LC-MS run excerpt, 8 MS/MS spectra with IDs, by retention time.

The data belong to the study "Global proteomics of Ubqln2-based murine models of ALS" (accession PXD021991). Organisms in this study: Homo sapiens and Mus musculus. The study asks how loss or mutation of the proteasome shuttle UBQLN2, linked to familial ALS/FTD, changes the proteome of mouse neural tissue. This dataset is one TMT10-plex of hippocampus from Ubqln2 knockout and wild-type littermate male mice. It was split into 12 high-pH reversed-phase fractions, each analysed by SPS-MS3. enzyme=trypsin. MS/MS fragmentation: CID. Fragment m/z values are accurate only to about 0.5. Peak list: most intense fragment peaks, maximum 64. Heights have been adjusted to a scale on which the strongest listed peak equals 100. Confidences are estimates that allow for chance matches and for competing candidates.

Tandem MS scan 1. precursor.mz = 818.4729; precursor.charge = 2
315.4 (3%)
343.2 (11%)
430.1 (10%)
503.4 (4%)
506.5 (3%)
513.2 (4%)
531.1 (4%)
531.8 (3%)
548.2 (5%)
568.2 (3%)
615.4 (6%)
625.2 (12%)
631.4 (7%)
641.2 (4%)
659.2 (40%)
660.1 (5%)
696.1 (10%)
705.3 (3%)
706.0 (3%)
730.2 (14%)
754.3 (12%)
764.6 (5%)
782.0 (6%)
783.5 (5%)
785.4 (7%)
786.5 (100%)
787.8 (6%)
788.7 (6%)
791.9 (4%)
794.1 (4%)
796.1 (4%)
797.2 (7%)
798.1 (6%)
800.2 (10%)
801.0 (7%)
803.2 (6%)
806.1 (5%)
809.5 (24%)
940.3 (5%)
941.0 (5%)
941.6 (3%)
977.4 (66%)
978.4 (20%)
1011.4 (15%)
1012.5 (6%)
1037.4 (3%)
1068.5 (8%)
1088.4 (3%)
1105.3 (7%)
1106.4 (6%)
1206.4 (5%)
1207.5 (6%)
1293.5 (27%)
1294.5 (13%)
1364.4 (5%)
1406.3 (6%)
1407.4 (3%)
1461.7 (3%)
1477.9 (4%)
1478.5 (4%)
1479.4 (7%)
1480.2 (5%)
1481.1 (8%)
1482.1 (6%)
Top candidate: (+229.16)-LSTQPALAGPGAAPR
Confidence: very high
Annotation:
315.4 (3%) = unknown
343.2 (11%) = b1+ or y3+
430.1 (10%) = b2+
503.4 (4%) = unknown
506.5 (3%) = unknown
513.2 (4%) = b3-H2O+
531.1 (4%) = b3+
531.8 (3%) = unknown
548.2 (5%) = unknown
568.2 (3%) = y6+
615.4 (6%) = unknown
625.2 (12%) = y7+
631.4 (7%) = a4+
641.2 (4%) = b4-H2O+
659.2 (40%) = b4+
660.1 (5%) = b4+ isotope
696.1 (10%) = y8+
705.3 (3%) = unknown
706.0 (3%) = unknown
730.2 (14%) = unknown
754.3 (12%) = unknown
764.6 (5%) = unknown
782.0 (6%) = unknown
783.5 (5%) = unknown
785.4 (7%) = unknown
786.5 (100%) = unknown
787.8 (6%) = unknown
788.7 (6%) = unknown
791.9 (4%) = unknown
794.1 (4%) = unknown
796.1 (4%) = unknown
797.2 (7%) = unknown
798.1 (6%) = unknown
800.2 (10%) = unknown
801.0 (7%) = unknown
803.2 (6%) = unknown
806.1 (5%) = unknown
809.5 (24%) = unknown
940.3 (5%) = b7+
941.0 (5%) = unknown
941.6 (3%) = unknown
977.4 (66%) = y11+
978.4 (20%) = y11+ isotope
1011.4 (15%) = b8+
1012.5 (6%) = b8+ isotope
1037.4 (3%) = unknown
1068.5 (8%) = b9+
1088.4 (3%) = y12-NH3+
1105.3 (7%) = y12+
1106.4 (6%) = unknown
1206.4 (5%) = unknown
1207.5 (6%) = unknown
1293.5 (27%) = y14+ or b12+
1294.5 (13%) = unknown
1364.4 (5%) = unknown
1406.3 (6%) = unknown
1407.4 (3%) = unknown
1461.7 (3%) = b14+
1477.9 (4%) = unknown
1478.5 (4%) = unknown
1479.4 (7%) = unknown
1480.2 (5%) = unknown
1481.1 (8%) = unknown
1482.1 (6%) = unknown

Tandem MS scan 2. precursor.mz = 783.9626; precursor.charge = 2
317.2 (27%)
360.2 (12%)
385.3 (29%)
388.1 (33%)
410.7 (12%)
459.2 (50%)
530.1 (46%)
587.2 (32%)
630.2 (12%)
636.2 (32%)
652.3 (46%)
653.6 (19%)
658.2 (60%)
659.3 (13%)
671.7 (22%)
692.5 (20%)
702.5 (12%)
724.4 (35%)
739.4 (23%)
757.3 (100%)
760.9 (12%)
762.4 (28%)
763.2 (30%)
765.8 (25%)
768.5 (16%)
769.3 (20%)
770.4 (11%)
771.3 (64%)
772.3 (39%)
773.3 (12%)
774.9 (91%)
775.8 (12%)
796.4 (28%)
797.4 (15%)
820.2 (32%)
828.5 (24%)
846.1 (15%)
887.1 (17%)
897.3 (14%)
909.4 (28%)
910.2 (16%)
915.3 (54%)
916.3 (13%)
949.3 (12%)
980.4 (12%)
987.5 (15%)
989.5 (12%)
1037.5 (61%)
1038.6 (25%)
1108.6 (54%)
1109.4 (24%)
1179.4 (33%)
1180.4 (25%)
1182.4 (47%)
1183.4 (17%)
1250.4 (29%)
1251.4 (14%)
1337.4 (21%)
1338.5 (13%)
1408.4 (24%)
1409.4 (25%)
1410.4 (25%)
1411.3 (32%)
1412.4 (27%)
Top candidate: (+229.16)-SAAAGALGSPGLPLR
Confidence: very high
Annotation:
317.2 (27%) = b1+
360.2 (12%) = a2+
385.3 (29%) = unknown
388.1 (33%) = b2+
410.7 (12%) = unknown
459.2 (50%) = b3+
530.1 (46%) = b4+
587.2 (32%) = b5+
630.2 (12%) = a6+
636.2 (32%) = unknown
652.3 (46%) = y6+
653.6 (19%) = unknown
658.2 (60%) = b6+
659.3 (13%) = b6+ isotope
671.7 (22%) = unknown
692.5 (20%) = unknown
702.5 (12%) = unknown
724.4 (35%) = unknown
739.4 (23%) = y7+
757.3 (100%) = unknown
760.9 (12%) = unknown
762.4 (28%) = unknown
763.2 (30%) = unknown
765.8 (25%) = unknown
768.5 (16%) = unknown
769.3 (20%) = unknown
770.4 (11%) = unknown
771.3 (64%) = b7+
772.3 (39%) = b7+ isotope
773.3 (12%) = unknown
774.9 (91%) = parent-H2O++
775.8 (12%) = unknown
796.4 (28%) = y8+
797.4 (15%) = y8+ isotope
820.2 (32%) = unknown
828.5 (24%) = b8+
846.1 (15%) = unknown
887.1 (17%) = unknown
897.3 (14%) = b9-H2O+
909.4 (28%) = y9+
910.2 (16%) = y9+ isotope
915.3 (54%) = b9+
916.3 (13%) = b9+ isotope
949.3 (12%) = unknown
980.4 (12%) = y10+
987.5 (15%) = unknown
989.5 (12%) = unknown
1037.5 (61%) = y11+
1038.6 (25%) = y11+ isotope
1108.6 (54%) = y12+
1109.4 (24%) = y12+ isotope
1179.4 (33%) = y13+
1180.4 (25%) = y13+ isotope
1182.4 (47%) = b12+
1183.4 (17%) = b12+ isotope
1250.4 (29%) = unknown
1251.4 (14%) = unknown
1337.4 (21%) = unknown
1338.5 (13%) = unknown
1408.4 (24%) = unknown
1409.4 (25%) = unknown
1410.4 (25%) = unknown
1411.3 (32%) = unknown
1412.4 (27%) = unknown

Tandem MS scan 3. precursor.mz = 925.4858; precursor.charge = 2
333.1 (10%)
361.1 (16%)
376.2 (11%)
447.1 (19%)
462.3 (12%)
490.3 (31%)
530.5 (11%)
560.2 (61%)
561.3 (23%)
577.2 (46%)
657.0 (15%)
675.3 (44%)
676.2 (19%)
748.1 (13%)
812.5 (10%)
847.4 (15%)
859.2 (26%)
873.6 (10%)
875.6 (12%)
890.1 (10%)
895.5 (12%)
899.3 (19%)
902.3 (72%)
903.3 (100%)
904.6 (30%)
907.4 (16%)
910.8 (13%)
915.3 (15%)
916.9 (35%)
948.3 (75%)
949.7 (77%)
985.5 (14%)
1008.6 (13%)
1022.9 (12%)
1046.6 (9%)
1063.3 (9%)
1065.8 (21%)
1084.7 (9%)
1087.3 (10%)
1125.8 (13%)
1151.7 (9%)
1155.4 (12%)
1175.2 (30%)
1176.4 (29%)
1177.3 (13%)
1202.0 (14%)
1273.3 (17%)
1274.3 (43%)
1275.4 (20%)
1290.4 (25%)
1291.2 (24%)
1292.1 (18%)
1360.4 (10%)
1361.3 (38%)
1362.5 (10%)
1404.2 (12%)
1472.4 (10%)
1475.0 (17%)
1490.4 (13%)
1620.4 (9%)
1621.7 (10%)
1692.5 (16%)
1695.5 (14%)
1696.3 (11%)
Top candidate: (+229.16)-MESPIDSADDLAK(+229.16)
Confidence: very high
Annotation:
333.1 (10%) = a1+
361.1 (16%) = b1+
376.2 (11%) = y1+
447.1 (19%) = y2+
462.3 (12%) = a2+
490.3 (31%) = b2+
530.5 (11%) = unknown
560.2 (61%) = y3+
561.3 (23%) = y3+ isotope
577.2 (46%) = b3+
657.0 (15%) = unknown
675.3 (44%) = y4+
676.2 (19%) = y4+ isotope
748.1 (13%) = unknown
812.5 (10%) = unknown
847.4 (15%) = unknown
859.2 (26%) = unknown
873.6 (10%) = unknown
875.6 (12%) = unknown
890.1 (10%) = unknown
895.5 (12%) = unknown
899.3 (19%) = unknown
902.3 (72%) = b6+
903.3 (100%) = unknown
904.6 (30%) = unknown
907.4 (16%) = unknown
910.8 (13%) = unknown
915.3 (15%) = unknown
916.9 (35%) = unknown
948.3 (75%) = y7+
949.7 (77%) = unknown
985.5 (14%) = unknown
1008.6 (13%) = unknown
1022.9 (12%) = unknown
1046.6 (9%) = unknown
1063.3 (9%) = y8+
1065.8 (21%) = unknown
1084.7 (9%) = unknown
1087.3 (10%) = unknown
1125.8 (13%) = unknown
1151.7 (9%) = unknown
1155.4 (12%) = unknown
1175.2 (30%) = b9+
1176.4 (29%) = unknown
1177.3 (13%) = unknown
1202.0 (14%) = unknown
1273.3 (17%) = unknown
1274.3 (43%) = unknown
1275.4 (20%) = unknown
1290.4 (25%) = b10+
1291.2 (24%) = b10+ isotope
1292.1 (18%) = unknown
1360.4 (10%) = y11+
1361.3 (38%) = unknown
1362.5 (10%) = unknown
1404.2 (12%) = unknown
1472.4 (10%) = unknown
1475.0 (17%) = unknown
1490.4 (13%) = unknown
1620.4 (9%) = unknown
1621.7 (10%) = unknown
1692.5 (16%) = unknown
1695.5 (14%) = unknown
1696.3 (11%) = unknown

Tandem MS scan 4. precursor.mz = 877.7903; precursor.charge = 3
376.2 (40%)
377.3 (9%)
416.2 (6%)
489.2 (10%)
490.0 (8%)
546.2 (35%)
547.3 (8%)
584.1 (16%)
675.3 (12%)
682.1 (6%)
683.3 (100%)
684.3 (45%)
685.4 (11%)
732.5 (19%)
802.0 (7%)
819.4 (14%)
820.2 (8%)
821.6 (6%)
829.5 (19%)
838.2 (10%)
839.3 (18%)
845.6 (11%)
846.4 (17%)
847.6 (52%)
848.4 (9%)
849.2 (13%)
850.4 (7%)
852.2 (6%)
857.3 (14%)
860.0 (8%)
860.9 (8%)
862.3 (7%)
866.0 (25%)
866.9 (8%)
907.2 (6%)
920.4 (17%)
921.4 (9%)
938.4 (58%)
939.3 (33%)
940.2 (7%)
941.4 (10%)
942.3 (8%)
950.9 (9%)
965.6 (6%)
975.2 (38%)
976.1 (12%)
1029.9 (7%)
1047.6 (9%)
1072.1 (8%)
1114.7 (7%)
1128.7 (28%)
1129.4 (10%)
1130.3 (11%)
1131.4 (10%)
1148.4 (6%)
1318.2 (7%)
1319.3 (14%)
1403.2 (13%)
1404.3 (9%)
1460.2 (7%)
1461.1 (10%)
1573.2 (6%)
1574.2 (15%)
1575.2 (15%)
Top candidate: (+229.16)-DAPAVPSAPPSYEEATSGEGLK(+229.16)
Confidence: very high
Annotation:
376.2 (40%) = y1+
377.3 (9%) = y1+ isotope
416.2 (6%) = b2+
489.2 (10%) = y2+
490.0 (8%) = unknown
546.2 (35%) = y3+
547.3 (8%) = y3+ isotope
584.1 (16%) = unknown
675.3 (12%) = y4+
682.1 (6%) = unknown
683.3 (100%) = b5+
684.3 (45%) = b5+ isotope
685.4 (11%) = unknown
732.5 (19%) = y5+
802.0 (7%) = unknown
819.4 (14%) = y6+
820.2 (8%) = y6+ isotope
821.6 (6%) = unknown
829.5 (19%) = unknown
838.2 (10%) = unknown
839.3 (18%) = unknown
845.6 (11%) = unknown
846.4 (17%) = unknown
847.6 (52%) = y14++
848.4 (9%) = unknown
849.2 (13%) = unknown
850.4 (7%) = unknown
852.2 (6%) = unknown
857.3 (14%) = unknown
860.0 (8%) = unknown
860.9 (8%) = unknown
862.3 (7%) = unknown
866.0 (25%) = unknown
866.9 (8%) = unknown
907.2 (6%) = unknown
920.4 (17%) = y7+
921.4 (9%) = y7+ isotope
938.4 (58%) = b8+
939.3 (33%) = b8+ isotope
940.2 (7%) = unknown
941.4 (10%) = b17-H2O++
942.3 (8%) = unknown
950.9 (9%) = b17++
965.6 (6%) = unknown
975.2 (38%) = y17++
976.1 (12%) = unknown
1029.9 (7%) = unknown
1047.6 (9%) = unknown
1072.1 (8%) = b20++
1114.7 (7%) = unknown
1128.7 (28%) = b21++
1129.4 (10%) = unknown
1130.3 (11%) = unknown
1131.4 (10%) = unknown
1148.4 (6%) = unknown
1318.2 (7%) = unknown
1319.3 (14%) = unknown
1403.2 (13%) = unknown
1404.3 (9%) = unknown
1460.2 (7%) = unknown
1461.1 (10%) = unknown
1573.2 (6%) = unknown
1574.2 (15%) = unknown
1575.2 (15%) = unknown

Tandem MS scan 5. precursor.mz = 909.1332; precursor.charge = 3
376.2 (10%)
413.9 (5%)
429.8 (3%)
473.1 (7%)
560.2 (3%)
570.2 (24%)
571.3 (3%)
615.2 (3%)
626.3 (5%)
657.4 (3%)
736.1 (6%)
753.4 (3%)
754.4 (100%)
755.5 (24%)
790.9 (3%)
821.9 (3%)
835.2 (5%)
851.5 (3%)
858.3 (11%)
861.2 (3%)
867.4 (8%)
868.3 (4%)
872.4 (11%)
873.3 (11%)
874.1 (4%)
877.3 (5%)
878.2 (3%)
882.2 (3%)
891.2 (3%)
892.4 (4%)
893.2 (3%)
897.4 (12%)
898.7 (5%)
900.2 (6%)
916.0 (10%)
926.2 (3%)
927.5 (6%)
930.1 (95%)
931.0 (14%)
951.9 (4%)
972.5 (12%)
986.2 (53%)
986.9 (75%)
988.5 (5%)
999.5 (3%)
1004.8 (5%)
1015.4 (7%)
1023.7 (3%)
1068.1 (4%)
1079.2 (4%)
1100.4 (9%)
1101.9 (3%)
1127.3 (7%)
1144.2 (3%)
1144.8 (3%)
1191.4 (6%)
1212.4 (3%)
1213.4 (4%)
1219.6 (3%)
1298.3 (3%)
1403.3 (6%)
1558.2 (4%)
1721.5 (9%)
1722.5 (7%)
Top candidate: (+229.16)-GSVSPSQPAGDC(+57.02)WYHIPSPPK(+229.16)
Confidence: very high
Annotation:
376.2 (10%) = y1+
413.9 (5%) = unknown
429.8 (3%) = unknown
473.1 (7%) = unknown
560.2 (3%) = b4+
570.2 (24%) = y3+
571.3 (3%) = y3+ isotope
615.2 (3%) = unknown
626.3 (5%) = unknown
657.4 (3%) = unknown
736.1 (6%) = unknown
753.4 (3%) = unknown
754.4 (100%) = y5+
755.5 (24%) = y5+ isotope
790.9 (3%) = unknown
821.9 (3%) = unknown
835.2 (5%) = unknown
851.5 (3%) = unknown
858.3 (11%) = unknown
861.2 (3%) = b14++
867.4 (8%) = y6+
868.3 (4%) = y6+ isotope
872.4 (11%) = b7+
873.3 (11%) = unknown
874.1 (4%) = unknown
877.3 (5%) = unknown
878.2 (3%) = unknown
882.2 (3%) = unknown
891.2 (3%) = unknown
892.4 (4%) = unknown
893.2 (3%) = unknown
897.4 (12%) = unknown
898.7 (5%) = unknown
900.2 (6%) = unknown
916.0 (10%) = unknown
926.2 (3%) = unknown
927.5 (6%) = y14++
930.1 (95%) = b15++
931.0 (14%) = unknown
951.9 (4%) = unknown
972.5 (12%) = unknown
986.2 (53%) = unknown
986.9 (75%) = b16++
988.5 (5%) = unknown
999.5 (3%) = unknown
1004.8 (5%) = unknown
1015.4 (7%) = unknown
1023.7 (3%) = unknown
1068.1 (4%) = unknown
1079.2 (4%) = unknown
1100.4 (9%) = unknown
1101.9 (3%) = unknown
1127.3 (7%) = unknown
1144.2 (3%) = unknown
1144.8 (3%) = unknown
1191.4 (6%) = unknown
1212.4 (3%) = b11+
1213.4 (4%) = unknown
1219.6 (3%) = unknown
1298.3 (3%) = unknown
1403.3 (6%) = unknown
1558.2 (4%) = unknown
1721.5 (9%) = b14+
1722.5 (7%) = b14+ isotope

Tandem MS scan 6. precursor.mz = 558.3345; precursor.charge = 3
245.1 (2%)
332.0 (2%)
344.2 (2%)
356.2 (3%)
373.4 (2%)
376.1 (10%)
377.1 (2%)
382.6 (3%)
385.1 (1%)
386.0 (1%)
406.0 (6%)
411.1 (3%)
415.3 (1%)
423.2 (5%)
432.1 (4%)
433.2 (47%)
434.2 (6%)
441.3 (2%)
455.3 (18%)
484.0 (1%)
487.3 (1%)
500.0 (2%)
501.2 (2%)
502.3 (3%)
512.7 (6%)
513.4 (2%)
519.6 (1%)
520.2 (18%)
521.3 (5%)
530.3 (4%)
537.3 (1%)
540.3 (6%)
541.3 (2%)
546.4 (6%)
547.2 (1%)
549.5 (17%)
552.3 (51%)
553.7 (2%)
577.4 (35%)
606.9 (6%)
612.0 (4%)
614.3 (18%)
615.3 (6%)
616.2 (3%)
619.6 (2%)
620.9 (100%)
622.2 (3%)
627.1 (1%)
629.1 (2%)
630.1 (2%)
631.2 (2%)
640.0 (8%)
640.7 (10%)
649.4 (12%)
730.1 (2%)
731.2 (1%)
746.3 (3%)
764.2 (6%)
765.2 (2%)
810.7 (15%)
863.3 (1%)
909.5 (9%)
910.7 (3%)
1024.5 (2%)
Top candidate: (+229.16)-ISALPVVDESGK(+229.16)
Confidence: very high
Annotation:
245.1 (2%) = unknown
332.0 (2%) = unknown
344.2 (2%) = unknown
356.2 (3%) = unknown
373.4 (2%) = unknown
376.1 (10%) = y1+
377.1 (2%) = y1+ isotope
382.6 (3%) = y5++
385.1 (1%) = unknown
386.0 (1%) = unknown
406.0 (6%) = unknown
411.1 (3%) = unknown
415.3 (1%) = unknown
423.2 (5%) = unknown
432.1 (4%) = y6++
433.2 (47%) = y2+
434.2 (6%) = y2+ isotope
441.3 (2%) = unknown
455.3 (18%) = b7++
484.0 (1%) = unknown
487.3 (1%) = unknown
500.0 (2%) = unknown
501.2 (2%) = b3+
502.3 (3%) = unknown
512.7 (6%) = b8++
513.4 (2%) = unknown
519.6 (1%) = unknown
520.2 (18%) = y3+
521.3 (5%) = y3+ isotope
530.3 (4%) = y8++
537.3 (1%) = unknown
540.3 (6%) = unknown
541.3 (2%) = unknown
546.4 (6%) = unknown
547.2 (1%) = unknown
549.5 (17%) = unknown
552.3 (51%) = parent-H2O+++
553.7 (2%) = unknown
577.4 (35%) = b9++
606.9 (6%) = unknown
612.0 (4%) = unknown
614.3 (18%) = b4+
615.3 (6%) = b4+ isotope
616.2 (3%) = unknown
619.6 (2%) = unknown
620.9 (100%) = b10++
622.2 (3%) = y10++
627.1 (1%) = unknown
629.1 (2%) = unknown
630.1 (2%) = unknown
631.2 (2%) = y4-H2O+
640.0 (8%) = unknown
640.7 (10%) = b11-H2O++ or b11-NH3++
649.4 (12%) = y4+ or b11++
730.1 (2%) = unknown
731.2 (1%) = unknown
746.3 (3%) = y5-H2O+
764.2 (6%) = y5+
765.2 (2%) = y5+ isotope
810.7 (15%) = b6+
863.3 (1%) = unknown
909.5 (9%) = b7+
910.7 (3%) = b7+ isotope
1024.5 (2%) = unknown

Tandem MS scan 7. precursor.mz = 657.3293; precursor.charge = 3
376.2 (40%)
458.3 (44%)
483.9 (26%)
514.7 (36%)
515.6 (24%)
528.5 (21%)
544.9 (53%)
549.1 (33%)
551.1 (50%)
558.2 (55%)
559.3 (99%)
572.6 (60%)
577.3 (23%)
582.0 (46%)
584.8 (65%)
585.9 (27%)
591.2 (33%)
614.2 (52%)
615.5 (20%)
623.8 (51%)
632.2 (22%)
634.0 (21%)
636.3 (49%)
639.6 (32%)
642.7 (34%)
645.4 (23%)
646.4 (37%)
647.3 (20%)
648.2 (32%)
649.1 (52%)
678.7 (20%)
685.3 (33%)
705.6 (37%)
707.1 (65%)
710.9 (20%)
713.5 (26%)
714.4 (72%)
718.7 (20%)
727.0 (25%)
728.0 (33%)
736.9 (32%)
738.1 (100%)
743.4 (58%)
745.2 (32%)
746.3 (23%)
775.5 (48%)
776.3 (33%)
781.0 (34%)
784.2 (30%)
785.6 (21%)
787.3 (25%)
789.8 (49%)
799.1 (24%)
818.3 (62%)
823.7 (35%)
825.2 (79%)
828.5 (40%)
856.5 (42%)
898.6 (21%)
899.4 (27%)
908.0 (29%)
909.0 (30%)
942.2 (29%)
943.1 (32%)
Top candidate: (+229.16)-DLSLQEISAEDM(+15.99)AFR
Confidence: high
Annotation:
376.2 (40%) = unknown
458.3 (44%) = b2+
483.9 (26%) = unknown
514.7 (36%) = b7++
515.6 (24%) = unknown
528.5 (21%) = y9++
544.9 (53%) = unknown
549.1 (33%) = unknown
551.1 (50%) = unknown
558.2 (55%) = b8++
559.3 (99%) = unknown
572.6 (60%) = unknown
577.3 (23%) = unknown
582.0 (46%) = unknown
584.8 (65%) = unknown
585.9 (27%) = unknown
591.2 (33%) = unknown
614.2 (52%) = unknown
615.5 (20%) = unknown
623.8 (51%) = unknown
632.2 (22%) = unknown
634.0 (21%) = unknown
636.3 (49%) = unknown
639.6 (32%) = unknown
642.7 (34%) = unknown
645.4 (23%) = unknown
646.4 (37%) = unknown
647.3 (20%) = unknown
648.2 (32%) = unknown
649.1 (52%) = unknown
678.7 (20%) = unknown
685.3 (33%) = unknown
705.6 (37%) = unknown
707.1 (65%) = unknown
710.9 (20%) = unknown
713.5 (26%) = y12++
714.4 (72%) = unknown
718.7 (20%) = unknown
727.0 (25%) = unknown
728.0 (33%) = unknown
736.9 (32%) = unknown
738.1 (100%) = unknown
743.4 (58%) = unknown
745.2 (32%) = unknown
746.3 (23%) = unknown
775.5 (48%) = unknown
776.3 (33%) = unknown
781.0 (34%) = unknown
784.2 (30%) = y6+
785.6 (21%) = unknown
787.3 (25%) = unknown
789.8 (49%) = unknown
799.1 (24%) = unknown
818.3 (62%) = unknown
823.7 (35%) = unknown
825.2 (79%) = b13++
828.5 (40%) = unknown
856.5 (42%) = unknown
898.6 (21%) = b14++
899.4 (27%) = unknown
908.0 (29%) = unknown
909.0 (30%) = unknown
942.2 (29%) = y8+
943.1 (32%) = unknown

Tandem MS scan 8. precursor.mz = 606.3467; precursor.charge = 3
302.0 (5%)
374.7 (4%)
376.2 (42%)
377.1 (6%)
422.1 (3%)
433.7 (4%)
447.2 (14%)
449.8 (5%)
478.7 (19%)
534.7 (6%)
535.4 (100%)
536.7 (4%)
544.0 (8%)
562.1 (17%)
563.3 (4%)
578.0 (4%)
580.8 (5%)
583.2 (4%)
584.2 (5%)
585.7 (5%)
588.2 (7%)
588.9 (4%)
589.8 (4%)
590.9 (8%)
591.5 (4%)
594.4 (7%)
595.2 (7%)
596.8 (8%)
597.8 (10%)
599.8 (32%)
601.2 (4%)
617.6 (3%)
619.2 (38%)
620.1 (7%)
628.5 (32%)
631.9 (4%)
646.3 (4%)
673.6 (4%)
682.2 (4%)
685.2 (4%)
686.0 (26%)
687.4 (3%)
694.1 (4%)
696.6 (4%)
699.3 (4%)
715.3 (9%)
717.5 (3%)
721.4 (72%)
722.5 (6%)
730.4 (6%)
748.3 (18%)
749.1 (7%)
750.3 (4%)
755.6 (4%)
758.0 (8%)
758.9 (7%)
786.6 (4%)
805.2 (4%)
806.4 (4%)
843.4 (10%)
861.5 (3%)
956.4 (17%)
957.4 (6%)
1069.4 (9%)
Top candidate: (+229.16)-MGPSLQLIEGDAK(+229.16)
Confidence: very high
Annotation:
302.0 (5%) = unknown
374.7 (4%) = unknown
376.2 (42%) = y1+
377.1 (6%) = y1+ isotope
422.1 (3%) = unknown
433.7 (4%) = unknown
447.2 (14%) = y2+
449.8 (5%) = unknown
478.7 (19%) = b7++ or y7-H2O++
534.7 (6%) = unknown
535.4 (100%) = b8++
536.7 (4%) = unknown
544.0 (8%) = unknown
562.1 (17%) = y3+
563.3 (4%) = unknown
578.0 (4%) = unknown
580.8 (5%) = unknown
583.2 (4%) = unknown
584.2 (5%) = b4-H2O+
585.7 (5%) = unknown
588.2 (7%) = unknown
588.9 (4%) = unknown
589.8 (4%) = unknown
590.9 (8%) = unknown
591.5 (4%) = unknown
594.4 (7%) = unknown
595.2 (7%) = unknown
596.8 (8%) = unknown
597.8 (10%) = unknown
599.8 (32%) = b9++
601.2 (4%) = y4-H2O+
617.6 (3%) = unknown
619.2 (38%) = y4+
620.1 (7%) = y4+ isotope
628.5 (32%) = b10++
631.9 (4%) = unknown
646.3 (4%) = unknown
673.6 (4%) = unknown
682.2 (4%) = unknown
685.2 (4%) = unknown
686.0 (26%) = b11++
687.4 (3%) = unknown
694.1 (4%) = unknown
696.6 (4%) = unknown
699.3 (4%) = unknown
715.3 (9%) = b5+
717.5 (3%) = unknown
721.4 (72%) = b12++
722.5 (6%) = unknown
730.4 (6%) = unknown
748.3 (18%) = y5+
749.1 (7%) = y5+ isotope
750.3 (4%) = unknown
755.6 (4%) = unknown
758.0 (8%) = unknown
758.9 (7%) = unknown
786.6 (4%) = unknown
805.2 (4%) = unknown
806.4 (4%) = unknown
843.4 (10%) = b6+ or y6-H2O+
861.5 (3%) = unknown
956.4 (17%) = b7+
957.4 (6%) = unknown
1069.4 (9%) = b8+